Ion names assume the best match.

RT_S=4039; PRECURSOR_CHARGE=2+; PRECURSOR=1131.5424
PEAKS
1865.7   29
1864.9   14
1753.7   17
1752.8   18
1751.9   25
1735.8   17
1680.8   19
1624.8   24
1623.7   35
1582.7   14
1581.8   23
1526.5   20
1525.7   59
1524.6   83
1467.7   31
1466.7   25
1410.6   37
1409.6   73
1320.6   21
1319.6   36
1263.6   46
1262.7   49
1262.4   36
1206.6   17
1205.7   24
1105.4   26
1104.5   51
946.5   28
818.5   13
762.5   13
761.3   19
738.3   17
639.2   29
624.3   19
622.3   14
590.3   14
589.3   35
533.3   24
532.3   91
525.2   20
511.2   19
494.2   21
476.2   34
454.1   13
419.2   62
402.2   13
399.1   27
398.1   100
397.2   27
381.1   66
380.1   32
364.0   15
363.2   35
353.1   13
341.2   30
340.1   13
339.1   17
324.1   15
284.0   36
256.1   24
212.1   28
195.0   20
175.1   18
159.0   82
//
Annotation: 175.1 (y1) | 419.2 (y3) | 532.3 (y4) | 761.3 (y7) | 946.5 (y9) | 1104.5 (y11) | 1205.7 (y12) | 1262.7 (y13) | 1409.6 (y14) | 1524.6 (y15) | 1623.7 (y16) | 1751.9 (y17) | 1864.9 (y18) | 212.1 (b2) | 398.1 (b3) | 511.2 (b4) | 639.2 (b5) | 738.3 (b6) | 402.2 (y3-NH3) | 195.0 (b2-NH3) | 380.1 (b3-H2O) | 381.1 (b3-NH3) | 494.2 (b4-NH3) | 622.3 (b5-NH3) | 399.1 (b3 iso1) | 533.3 (y4 iso1) | 1105.4 (y11 iso1) | 1206.6 (y12 iso1) | 1263.6 (y13 iso1) | 1410.6 (y14 iso1) | 1525.7 (y15 iso1) | 1624.8 (y16 iso1) | 1752.8 (y17 iso1)
Hits:
1. NPE[Carbamidomethyl]LQVDFGTGTGQGGDIPFR: 90%
Molecular formula: C98H148N28O34 | Calculated mass: 2261.0713 Da | Error: -0.5 ppm | Intensity explained: 61% | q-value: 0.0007 | Precursor neutral mass: 2261.070 Da | Order not fixed by the main ion series: N1-P2, G11-T12, G13-Q14, G15-D17, P19-F20

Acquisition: The protein sample was treated with trypsin for digestion. Fragmented by HCD. Low-resolution MS/MS; allow 0.5 m/z on fragment masses.